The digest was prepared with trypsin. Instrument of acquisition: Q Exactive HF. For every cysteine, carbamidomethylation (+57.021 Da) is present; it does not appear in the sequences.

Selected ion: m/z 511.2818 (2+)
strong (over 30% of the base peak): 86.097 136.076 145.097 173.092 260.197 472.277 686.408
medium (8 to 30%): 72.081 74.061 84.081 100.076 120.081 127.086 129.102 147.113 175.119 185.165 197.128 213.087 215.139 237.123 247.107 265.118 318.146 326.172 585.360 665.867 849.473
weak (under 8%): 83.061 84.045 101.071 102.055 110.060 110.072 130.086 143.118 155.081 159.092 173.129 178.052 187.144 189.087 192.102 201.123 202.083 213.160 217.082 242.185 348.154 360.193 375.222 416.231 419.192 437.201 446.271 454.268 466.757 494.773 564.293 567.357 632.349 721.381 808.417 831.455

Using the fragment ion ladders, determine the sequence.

From precursor m/z 511.2818 and charge 2+, the neutral mass comes to 1020.549 Da.

y fragments, read from the C-terminus, starting with one water and one proton (19.018):
y1 147.113: +128.095 = K
y2 260.197: +113.084 = L/I
y3 375.222: +115.025 = D
y4 472.277: +97.055 = P
y5 585.360: +113.083 = L/I
y6 686.408: +101.048 = T
y7 849.473: +163.065 = Y
Subtract the last y ion from the whole peptide (MH+): 172.08 = a gap that could be A + T

Stepping through the b ions from the N-terminus, beginning from a proton (1.007):
b2 173.092: +172.085 = a gap that could be A + T
b4 437.201: +264.109 = a gap that could be T + Y

Partial sequence: [172.085 Da]YTLPDLK. I and L are not distinguished.

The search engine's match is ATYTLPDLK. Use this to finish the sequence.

Gap 172.085 -> AT (172.085)
The peptide's calculated mass is 1020.549 Da.

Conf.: near certain
Marked peaks: imm. Y = 136.076, y4 = 472.277, a2 = 145.097, y2 = 260.197, imm. L/I = 86.097, b2 = 173.092, y6 = 686.408, y7 = 849.473, internal-TY-CO = 237.123, y5 = 585.360, y1 = 147.113, internal-LPD = 326.172, y1-H2O = 129.102, internal-TY = 265.118, internal-PD = 213.087, internal-TL = 215.139, internal-TY-H2O = 247.107, imm. T = 74.061, internal-TL-H2O = 197.128, b3-H2O = 318.146, imm. K-NH3 = 84.081, b2-H2O = 155.081, y1-NH3 = 130.086, y4-H2O = 454.268, y7-H2O = 831.455, b4-H2O = 419.192, y3 = 375.222, y2-H2O = 242.185, y7-H2O 2+ = 416.231, internal-TL-CO = 187.144, b4 = 437.201, y8-H2O 2+ = 466.757